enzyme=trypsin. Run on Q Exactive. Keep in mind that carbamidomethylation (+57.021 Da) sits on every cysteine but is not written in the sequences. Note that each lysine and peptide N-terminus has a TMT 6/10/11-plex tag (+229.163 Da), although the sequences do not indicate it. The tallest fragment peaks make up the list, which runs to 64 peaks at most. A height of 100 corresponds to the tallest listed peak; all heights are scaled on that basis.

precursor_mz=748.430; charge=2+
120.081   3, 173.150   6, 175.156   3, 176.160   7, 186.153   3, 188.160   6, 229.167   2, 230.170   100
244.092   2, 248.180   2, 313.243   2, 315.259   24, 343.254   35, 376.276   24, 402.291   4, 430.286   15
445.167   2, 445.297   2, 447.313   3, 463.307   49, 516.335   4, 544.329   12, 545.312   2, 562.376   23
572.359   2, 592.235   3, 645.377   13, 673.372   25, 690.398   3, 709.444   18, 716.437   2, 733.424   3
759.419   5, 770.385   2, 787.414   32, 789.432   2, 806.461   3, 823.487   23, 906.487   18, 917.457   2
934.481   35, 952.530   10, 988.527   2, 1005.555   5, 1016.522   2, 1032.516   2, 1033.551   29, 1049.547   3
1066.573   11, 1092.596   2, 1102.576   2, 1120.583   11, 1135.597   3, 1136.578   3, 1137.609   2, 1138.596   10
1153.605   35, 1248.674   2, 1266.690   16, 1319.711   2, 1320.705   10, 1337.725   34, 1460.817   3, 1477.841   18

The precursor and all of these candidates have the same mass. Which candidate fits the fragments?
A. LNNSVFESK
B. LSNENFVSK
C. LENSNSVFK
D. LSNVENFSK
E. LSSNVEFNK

Choice B, LSNENFVSK. A count of matched b and y ions gives 6 for A, 16 for B, 8 for C, 10 for D and 6 for E.

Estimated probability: 99%
Labelled peaks: 120.08 (imm(F)) | 230.17 (tag ion) | 244.09 (NE internal) | 315.26 (a1) | 343.25 (b1) | 376.28 (y1) | 402.29 (a2) | 430.29 (b2) | 445.17 (SNEN internal) | 445.30 (y2-H2O) | 463.31 (y2) | 516.34 (a3) | 544.33 (b3) | 562.38 (y3) | 645.38 (a4) | 673.37 (b4) | 709.44 (y4) | 759.42 (a5) | 770.39 (b5-NH3) | 787.41 (b5) | 806.46 (y5-NH3) | 823.49 (y5) | 906.49 (a6) | 917.46 (b6-NH3) | 934.48 (b6) | 952.53 (y6) | 1005.56 (a7) | 1016.52 (b7-NH3) | 1033.55 (b7) | 1049.55 (y7-NH3) | 1066.57 (y7) | 1092.60 (a8) | 1102.58 (b8-H2O) | 1120.58 (b8) | 1135.60 (y8-H2O) | 1136.58 (y8-NH3) | 1153.61 (y8)